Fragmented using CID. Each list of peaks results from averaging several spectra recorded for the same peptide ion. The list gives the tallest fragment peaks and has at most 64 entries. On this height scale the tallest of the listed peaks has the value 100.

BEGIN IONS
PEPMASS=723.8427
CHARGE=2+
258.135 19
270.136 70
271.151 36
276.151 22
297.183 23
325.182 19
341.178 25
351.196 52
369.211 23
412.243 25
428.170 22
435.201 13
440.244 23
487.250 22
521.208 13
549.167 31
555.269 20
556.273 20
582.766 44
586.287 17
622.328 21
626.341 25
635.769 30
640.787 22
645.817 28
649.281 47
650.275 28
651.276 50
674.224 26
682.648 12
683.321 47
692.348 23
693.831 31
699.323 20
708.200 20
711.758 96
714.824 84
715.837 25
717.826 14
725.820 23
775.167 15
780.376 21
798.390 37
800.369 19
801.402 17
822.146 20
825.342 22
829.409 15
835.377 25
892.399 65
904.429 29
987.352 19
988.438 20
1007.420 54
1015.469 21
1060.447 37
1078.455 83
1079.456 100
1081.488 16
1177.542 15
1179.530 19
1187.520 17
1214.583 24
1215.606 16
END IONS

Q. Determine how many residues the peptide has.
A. A total of 14 residues.

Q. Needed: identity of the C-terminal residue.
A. Lysine (K).

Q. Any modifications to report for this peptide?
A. Yes, this peptide carries deamidation on N6 and oxidation on M12.

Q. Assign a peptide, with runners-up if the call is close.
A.
1. PATVAN(deam)GSVPEM(ox)EK (very strong)

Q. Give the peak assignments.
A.
* 270.136 = b3
* 276.151 = y2
* 341.178 = internal GSVP
* 351.196 = b4-H2O
* 369.211 = b4
* 440.244 = b5
* 555.269 = b6
* 649.281 = y5
* 650.275 = y5 isotope
* 699.323 = b8
* 714.824 = p-H2O++
* 780.376 = b9-H2O
* 798.390 = b9
* 835.377 = y7
* 892.399 = y8
* 1007.420 = y9
* 1060.447 = y10-H2O
* 1078.455 = y10
* 1079.456 = y10 isotope
* 1177.542 = y11
* 1214.583 = y12-CH4SO
* 1215.606 = y12-CH4SO isotope

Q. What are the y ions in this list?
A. y2, y5, y7, y8, y9, y10 and y11.

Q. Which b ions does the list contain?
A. b3, b4, b5, b6, b8 and b9.

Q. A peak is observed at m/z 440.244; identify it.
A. The m/z 440.244 peak is b5, meaning the first 5 residues (PATVA), charge 1+.